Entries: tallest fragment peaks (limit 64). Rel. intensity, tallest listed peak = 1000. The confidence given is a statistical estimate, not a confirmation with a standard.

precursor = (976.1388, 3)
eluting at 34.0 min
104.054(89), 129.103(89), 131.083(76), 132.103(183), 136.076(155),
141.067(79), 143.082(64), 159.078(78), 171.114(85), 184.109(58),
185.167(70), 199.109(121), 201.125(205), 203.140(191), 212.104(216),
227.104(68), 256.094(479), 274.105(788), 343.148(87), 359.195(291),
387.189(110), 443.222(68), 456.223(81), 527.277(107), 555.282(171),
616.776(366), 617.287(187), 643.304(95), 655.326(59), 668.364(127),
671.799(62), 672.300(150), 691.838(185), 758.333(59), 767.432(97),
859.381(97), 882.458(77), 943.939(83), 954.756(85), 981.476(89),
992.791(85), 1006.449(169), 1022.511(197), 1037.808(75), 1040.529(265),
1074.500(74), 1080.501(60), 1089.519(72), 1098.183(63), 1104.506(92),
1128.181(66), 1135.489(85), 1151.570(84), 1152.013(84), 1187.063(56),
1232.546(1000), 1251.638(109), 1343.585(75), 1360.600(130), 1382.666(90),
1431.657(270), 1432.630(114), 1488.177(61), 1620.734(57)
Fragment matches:
104.054 M immonium
131.083 internal AS-CO
141.067 internal AS-H2O
159.078 internal AS
171.114 internal TP-CO
184.109 internal PN-CO
199.109 internal TP
212.104 internal PN
227.104 internal PE
256.094 internal DGT-H2O
274.105 internal DGT
343.148 internal PNM
387.189 internal ASEV
443.222 y3
555.282 b6
616.776 y10^2
643.304 y5
655.326 internal PNMLAQ
668.364 b7
671.799 y11-H2O^2
672.300 y11-NH3^2
758.333 y6
767.432 b8
859.381 y7
882.458 b9
943.939 y16^2
1006.449 y8
1022.511 b11-H2O
1040.529 b11
1080.501 y19^2
1135.489 y9
1232.546 y10
1251.638 b13
1343.585 y11-NH3
1360.600 y11
1382.666 b14
1431.657 y12
Call: APASEVIVDGTPNMLAQPEFTDAEHMR
Certainty: very high, 98%
Modified residues: none
Calculated monoisotopic mass: 2925.3637 Da
Precursor mass error: +10.5 ppm
Explained intensity: 68%
Bond coverage: 16 of 26
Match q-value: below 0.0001
Observed mass: 2925.395 Da
Order taken from the database: A1-V6, G10-T11, P12-N13, A23-E24, H25-R27

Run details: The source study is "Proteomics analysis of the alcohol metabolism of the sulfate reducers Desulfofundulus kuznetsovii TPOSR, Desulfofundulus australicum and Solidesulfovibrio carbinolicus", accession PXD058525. The sample: material: cells; genotype: wild type; treatment: electron donor: methanol; dose: 20 mM; medium: sulfate basal medium with cobalt and vitamin B12; time: mid-exponential phase. The digesting enzyme was trypsin. Spectra were recorded on Orbitrap Exploris 480 using HCD fragmentation.